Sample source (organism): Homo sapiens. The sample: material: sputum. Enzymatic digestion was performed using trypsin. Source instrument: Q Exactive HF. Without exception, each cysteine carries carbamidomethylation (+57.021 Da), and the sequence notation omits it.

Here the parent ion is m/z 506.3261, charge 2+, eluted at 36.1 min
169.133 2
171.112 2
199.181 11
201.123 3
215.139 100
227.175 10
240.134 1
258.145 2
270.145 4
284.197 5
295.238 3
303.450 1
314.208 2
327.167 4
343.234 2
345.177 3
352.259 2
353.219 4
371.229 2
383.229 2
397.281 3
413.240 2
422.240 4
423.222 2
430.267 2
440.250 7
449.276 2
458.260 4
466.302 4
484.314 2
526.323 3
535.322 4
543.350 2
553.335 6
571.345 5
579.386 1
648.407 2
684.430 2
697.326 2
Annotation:
* 215.139 = y2 +PV
* 227.175 = b2 +LL
* 684.430 = b7
* 199.181 = a2
* 171.112 = internal LG
* 201.123 = internal LS
* 240.134 = internal SLG-H2O
* 258.145 = internal SLG
* 284.197 = internal LGI
* 314.208 = internal LLS
* 345.177 = internal SSLG
* 371.229 = internal SLGI
Candidates, best first:
1) LLLSSLGIPV - uncertain